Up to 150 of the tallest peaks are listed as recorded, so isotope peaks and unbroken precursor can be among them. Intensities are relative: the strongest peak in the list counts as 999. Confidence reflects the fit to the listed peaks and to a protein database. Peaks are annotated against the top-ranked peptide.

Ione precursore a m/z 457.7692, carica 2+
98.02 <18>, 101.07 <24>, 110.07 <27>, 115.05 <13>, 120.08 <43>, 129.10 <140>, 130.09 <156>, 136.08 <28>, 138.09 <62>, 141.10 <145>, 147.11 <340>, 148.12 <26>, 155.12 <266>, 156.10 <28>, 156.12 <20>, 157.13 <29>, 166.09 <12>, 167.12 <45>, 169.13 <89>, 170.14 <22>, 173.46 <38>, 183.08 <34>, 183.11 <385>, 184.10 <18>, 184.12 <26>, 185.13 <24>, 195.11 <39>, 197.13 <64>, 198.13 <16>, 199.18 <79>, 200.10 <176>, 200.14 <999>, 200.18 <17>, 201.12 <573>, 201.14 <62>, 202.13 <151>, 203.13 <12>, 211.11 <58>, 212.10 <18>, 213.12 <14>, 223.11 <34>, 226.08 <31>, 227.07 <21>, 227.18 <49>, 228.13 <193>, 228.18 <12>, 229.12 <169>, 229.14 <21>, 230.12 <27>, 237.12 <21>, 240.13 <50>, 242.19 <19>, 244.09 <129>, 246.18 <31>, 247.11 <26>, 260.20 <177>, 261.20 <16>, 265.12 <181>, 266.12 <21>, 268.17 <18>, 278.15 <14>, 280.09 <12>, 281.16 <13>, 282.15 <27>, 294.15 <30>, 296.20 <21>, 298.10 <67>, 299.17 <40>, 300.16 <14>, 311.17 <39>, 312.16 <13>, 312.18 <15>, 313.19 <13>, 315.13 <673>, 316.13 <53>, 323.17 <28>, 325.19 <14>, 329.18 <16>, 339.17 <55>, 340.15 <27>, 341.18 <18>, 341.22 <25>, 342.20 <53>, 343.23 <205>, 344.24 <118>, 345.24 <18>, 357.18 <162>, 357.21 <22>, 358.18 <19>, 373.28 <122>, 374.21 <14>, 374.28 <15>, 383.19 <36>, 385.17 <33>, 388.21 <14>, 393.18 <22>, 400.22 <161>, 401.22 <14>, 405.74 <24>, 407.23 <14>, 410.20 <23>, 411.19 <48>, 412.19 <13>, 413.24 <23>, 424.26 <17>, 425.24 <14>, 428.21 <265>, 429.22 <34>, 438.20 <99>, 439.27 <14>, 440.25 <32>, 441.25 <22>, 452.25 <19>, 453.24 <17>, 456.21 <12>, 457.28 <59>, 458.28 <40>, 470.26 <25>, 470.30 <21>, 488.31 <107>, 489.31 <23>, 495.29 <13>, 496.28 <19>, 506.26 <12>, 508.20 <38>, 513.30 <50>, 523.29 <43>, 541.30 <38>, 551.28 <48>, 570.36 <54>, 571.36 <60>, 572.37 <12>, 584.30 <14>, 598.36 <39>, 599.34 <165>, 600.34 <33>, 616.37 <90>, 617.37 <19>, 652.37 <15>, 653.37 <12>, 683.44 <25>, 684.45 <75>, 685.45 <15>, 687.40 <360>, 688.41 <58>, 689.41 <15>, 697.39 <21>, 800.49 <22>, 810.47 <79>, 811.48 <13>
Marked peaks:
y1 +K 147.11
y2 +I 260.20
y3 +L 373.28
y4 +D 488.31
y5 +Q 616.37
y6 +A 687.40
y7 +L 800.49
b2 +NL 228.13
b3 +A 299.17
y1-H2O 129.10
y1-NH3 130.09
y2-H2O 242.19
y4-H2O 470.30
y5-H2O 598.36
y5-NH3 599.34
b2-NH3 211.11
b3-H2O 281.16
b3-NH3 282.15
b4-NH3 410.20
a2 200.14
int(LAQ) 313.19
int(AQD) 315.13
int(DLI) 342.20
int(QDL) 357.18
int(LAQD) 428.21
int(QDLI) 470.26
immonium Q 101.07
y1 13C 148.12
a2 13C 201.14
b2 13C 229.14
y2 13C 261.20
int(AQD) 13C 316.13
int(QDL) 13C 358.18
y3 13C 374.28
int(LAQD) 13C 429.22
y4 13C 489.31
y5-NH3 13C 600.34
y5 13C 617.37
y6 13C 688.41
y6 13C2 689.41
Candidate peptides: {"NLAQDLIK": "99%"}
Modified residues: none; Molecular formula: C40H71N11O13; Calculated monoisotopic mass: 913.5233 Da; Backbone bonds with an ion: 7 of 7; Source protein: Electron transfer flavoprotein FAD-binding domain protein (etfA, D5RDU7); Location: 107-114; Protein's organism: Fusobacterium nucleatum; Order not fixed by the main ion series: none

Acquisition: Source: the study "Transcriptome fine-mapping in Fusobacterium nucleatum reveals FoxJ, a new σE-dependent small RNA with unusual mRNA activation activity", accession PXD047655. The sample was taken from Fusobacterium nucleatum subsp. nucleatum ATCC 23726. The protease used was trypsin. Instrument: Orbitrap Fusion (fragmentation by HCD).